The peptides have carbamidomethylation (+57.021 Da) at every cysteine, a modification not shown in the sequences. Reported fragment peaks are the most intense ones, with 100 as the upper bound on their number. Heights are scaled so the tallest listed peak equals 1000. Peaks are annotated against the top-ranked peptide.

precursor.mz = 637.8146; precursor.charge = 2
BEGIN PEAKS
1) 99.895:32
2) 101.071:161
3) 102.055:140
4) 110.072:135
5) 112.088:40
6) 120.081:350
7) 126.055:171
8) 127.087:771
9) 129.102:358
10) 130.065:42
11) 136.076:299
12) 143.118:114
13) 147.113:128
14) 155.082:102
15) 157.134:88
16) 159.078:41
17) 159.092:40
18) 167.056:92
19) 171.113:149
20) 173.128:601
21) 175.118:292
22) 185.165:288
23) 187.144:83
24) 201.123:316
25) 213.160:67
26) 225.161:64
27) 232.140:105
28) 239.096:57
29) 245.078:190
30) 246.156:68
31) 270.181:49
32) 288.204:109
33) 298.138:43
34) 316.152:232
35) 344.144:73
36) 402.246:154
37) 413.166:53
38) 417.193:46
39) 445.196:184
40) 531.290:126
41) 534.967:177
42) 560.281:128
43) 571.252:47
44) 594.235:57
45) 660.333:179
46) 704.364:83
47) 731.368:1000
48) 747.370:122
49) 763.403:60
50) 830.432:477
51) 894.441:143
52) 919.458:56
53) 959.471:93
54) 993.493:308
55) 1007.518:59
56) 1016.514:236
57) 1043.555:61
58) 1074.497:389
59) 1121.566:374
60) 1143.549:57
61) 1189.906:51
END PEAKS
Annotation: y1 (175.118) | y2 (232.140) | y4 (402.246) | y5 (531.290) | y6 (660.333) | y7 (731.368) | y8 (830.432) | y9 (959.471) | y10 (1074.497) | b2 (201.123) | b3 (316.152) | b4 (445.196) | b3-H2O (298.138) | a2 (173.128) | internal DEV (344.144) | immonium E (102.055) | immonium R-NH3 (112.088)
Possible sequences:
1) SLDEVAEEGIGR - 99%
Formula: C52H87N15O22 | Theoretical neutral mass: 1273.6150 Da | Explained intensity: 42% | Bonds covered: 9 of 11 | Neutral mass: 1273.615 Da | Order not fixed by the main ion series: S1-L2, G9-I10

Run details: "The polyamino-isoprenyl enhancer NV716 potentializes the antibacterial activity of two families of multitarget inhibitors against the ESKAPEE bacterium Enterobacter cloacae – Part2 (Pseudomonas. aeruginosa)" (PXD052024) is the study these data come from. Origin (species): Pseudomonas aeruginosa BWHPSA046. The sample: strain: PAO1; material: total cell lysate; extract: streptavidin enrichment of desthiobiotin-clicked proteins. The protein sample was treated with trypsin for digestion. Measured on Q Exactive Plus. Fragment m/z values are singly charged equivalents where a charge could be assigned, and as recorded otherwise.